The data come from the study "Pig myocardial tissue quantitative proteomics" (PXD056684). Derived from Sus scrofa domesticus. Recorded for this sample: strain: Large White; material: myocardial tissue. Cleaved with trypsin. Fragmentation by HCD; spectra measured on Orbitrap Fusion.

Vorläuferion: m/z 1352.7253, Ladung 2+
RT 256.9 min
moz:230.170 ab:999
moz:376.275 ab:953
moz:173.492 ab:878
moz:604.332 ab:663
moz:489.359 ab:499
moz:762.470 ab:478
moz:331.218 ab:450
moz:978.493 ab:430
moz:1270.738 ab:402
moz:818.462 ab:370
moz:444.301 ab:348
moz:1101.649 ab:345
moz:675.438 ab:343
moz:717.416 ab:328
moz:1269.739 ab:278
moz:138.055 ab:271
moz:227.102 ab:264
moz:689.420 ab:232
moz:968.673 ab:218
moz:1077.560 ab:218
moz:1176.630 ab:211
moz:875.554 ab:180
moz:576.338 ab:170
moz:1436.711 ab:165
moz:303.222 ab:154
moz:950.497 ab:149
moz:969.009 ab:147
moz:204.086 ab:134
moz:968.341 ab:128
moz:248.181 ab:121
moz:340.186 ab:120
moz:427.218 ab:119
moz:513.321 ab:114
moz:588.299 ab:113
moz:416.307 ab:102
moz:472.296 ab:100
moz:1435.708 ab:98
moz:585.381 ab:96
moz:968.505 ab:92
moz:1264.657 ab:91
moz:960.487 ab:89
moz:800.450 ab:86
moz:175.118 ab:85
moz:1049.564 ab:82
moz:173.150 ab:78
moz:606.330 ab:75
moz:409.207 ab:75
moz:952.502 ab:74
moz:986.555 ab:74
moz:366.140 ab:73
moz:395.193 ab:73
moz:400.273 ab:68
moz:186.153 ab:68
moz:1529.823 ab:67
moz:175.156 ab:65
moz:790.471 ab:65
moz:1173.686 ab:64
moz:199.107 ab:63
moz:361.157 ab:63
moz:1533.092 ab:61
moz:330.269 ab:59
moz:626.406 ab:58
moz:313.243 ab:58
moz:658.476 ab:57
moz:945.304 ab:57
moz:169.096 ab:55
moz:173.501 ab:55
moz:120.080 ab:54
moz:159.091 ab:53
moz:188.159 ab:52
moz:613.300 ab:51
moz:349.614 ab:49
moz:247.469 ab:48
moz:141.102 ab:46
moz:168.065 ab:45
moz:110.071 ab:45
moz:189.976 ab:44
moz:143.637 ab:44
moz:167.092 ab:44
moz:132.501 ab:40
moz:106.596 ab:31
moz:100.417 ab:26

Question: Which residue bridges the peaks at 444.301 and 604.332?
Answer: The spacing comes out at 160.031. That corresponds to cysteine (C) with carbamidomethylation, residue mass 160.031.

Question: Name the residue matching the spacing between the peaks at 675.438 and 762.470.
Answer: The spacing of 87.032 matches serine (S), whose residue mass is 87.032.

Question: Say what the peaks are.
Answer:
141.102: internal PA-CO
159.091: Imm-W
169.096: internal PA
199.107: internal PE-CO
227.102: internal PE
230.170: intact tag
303.222: a1
331.218: b1
340.186: internal PEI
376.275: y1
395.193: internal PAPE
416.307: a2
427.218: internal PEIS
444.301: b2
489.359: y2
576.338: a3
604.332: b3
613.300: internal PEISW
675.438: y3
689.420: a4
717.416: b4
762.470: y4
790.471: a5
800.450: b5-H2O
818.462: b5
875.554: y5
950.497: a6
960.487: b6-H2O
978.493: b6
1049.564: a7
1077.560: b7
1101.649: y7
1176.630: b8
1269.739: y9
1270.738: y9 isotope
1435.708: b11
1436.711: b11 isotope

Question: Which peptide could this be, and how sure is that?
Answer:
- [+229.1629]-TLC[+57.0215]LTC[+57.0215]VVSGDPAPEISWLK[+229.1629] (confidence 0.99)

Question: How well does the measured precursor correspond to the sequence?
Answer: By calculation the m/z is 1352.7263, which means an error of -0.8 ppm.

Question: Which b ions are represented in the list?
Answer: b1, b2, b3, b4, b5, b6, b7, b8 and b11.

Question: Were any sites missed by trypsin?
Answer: None present.

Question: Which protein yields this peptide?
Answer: Ig-like domain-containing protein (A0A8D1J0N1), residues 243 to 262; it is shared, with other genes numbering 1.